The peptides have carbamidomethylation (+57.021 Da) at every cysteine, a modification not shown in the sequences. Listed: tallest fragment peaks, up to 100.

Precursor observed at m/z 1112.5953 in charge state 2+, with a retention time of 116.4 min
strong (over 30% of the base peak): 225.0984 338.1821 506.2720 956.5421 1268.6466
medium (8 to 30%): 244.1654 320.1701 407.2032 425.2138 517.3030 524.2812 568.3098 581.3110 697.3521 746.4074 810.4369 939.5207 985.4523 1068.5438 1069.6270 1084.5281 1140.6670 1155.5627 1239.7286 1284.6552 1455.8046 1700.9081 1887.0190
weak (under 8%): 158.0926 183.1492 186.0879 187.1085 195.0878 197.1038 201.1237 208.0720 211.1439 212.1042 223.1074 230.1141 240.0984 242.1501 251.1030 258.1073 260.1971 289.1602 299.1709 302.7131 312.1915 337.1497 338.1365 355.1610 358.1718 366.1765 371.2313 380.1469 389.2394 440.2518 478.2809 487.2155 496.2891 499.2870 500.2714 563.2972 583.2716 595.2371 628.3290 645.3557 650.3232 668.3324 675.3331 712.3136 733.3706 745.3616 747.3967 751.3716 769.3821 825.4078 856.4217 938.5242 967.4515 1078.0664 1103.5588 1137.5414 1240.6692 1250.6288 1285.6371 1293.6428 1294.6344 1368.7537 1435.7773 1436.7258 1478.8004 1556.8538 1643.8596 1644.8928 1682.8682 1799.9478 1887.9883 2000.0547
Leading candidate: SHLSVGSTSEVALPITQQELK
Probability correct: 99%
Mods: none; Calculated mass: 2223.1747 Da; Precursor mass error: +0.6 ppm; Backbone bonds with an ion: 17 of 20; Protein's organism: Caenorhabditis elegans; Measured neutral mass: 2223.176 Da; Stretches of unproven order: S1-H2, P14-I15, L20-K21
Fragment matches: 956.5421 (y8) | 225.0984 (b2) | 338.1821 (b3) | 1268.6466 (b13) | 506.2720 (b5-H2O) | 425.2138 (b4) | 1700.9081 (y16) | 1155.5627 (b12) | 407.2032 (b4-H2O) | 746.4074 (y6) | 1140.6670 (y10) | 1069.6270 (y9) | 1084.5281 (b11) | 697.3521 (internal PITQQE) | 1887.0190 (y18) | 985.4523 (b10) | 524.2812 (b5) | 1455.8046 (y13) | 320.1701 (b3-H2O) | 581.3110 (b6) | 939.5207 (y8-NH3) | 568.3098 (internal PITQQ) | 517.3030 (y4) | 1239.7286 (y11) | 645.3557 (y5) | 967.4515 (b10-H2O) | 260.1971 (y2) | 650.3232 (b7-H2O) | 197.1038 (a2) | 440.2518 (internal PITQ) | 668.3324 (b7) | 187.1085 (internal SV) | 1250.6288 (b13-H2O) | 1137.5414 (b12-H2O) | 500.2714 (y4-NH3) | 1556.8538 (y14) | 487.2155 (internal TQQE) | 1478.8004 (b15) | 496.2891 (a5) | 751.3716 (b8-H2O) | 938.5242 (y8-H2O) | 258.1073 (internal QE) | 211.1439 (internal LP) | 183.1492 (internal LP-CO) | 371.2313 (y3-H2O) | 201.1237 (internal LS) | 358.1718 (internal TQQ) | 769.3821 (b8) | 240.0984 (internal QE-H2O) | 230.1141 (internal TQ) | 856.4217 (b9) | 312.1915 (internal PIT) | 563.2972 (b6-H2O) | 628.3290 (y5-NH3) | 499.2870 (y4-H2O) | 389.2394 (y3) | 212.1042 (internal TQ-H2O)

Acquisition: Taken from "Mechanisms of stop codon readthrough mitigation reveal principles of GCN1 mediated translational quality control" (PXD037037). The study covers Caenorhabditis elegans and Homo sapiens. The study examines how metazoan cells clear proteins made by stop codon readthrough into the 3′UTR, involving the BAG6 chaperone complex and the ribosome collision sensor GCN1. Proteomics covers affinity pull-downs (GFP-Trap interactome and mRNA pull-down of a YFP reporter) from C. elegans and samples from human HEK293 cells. Protein digestion was performed with trypsin. Run on Q Exactive HF, fragmented with HCD.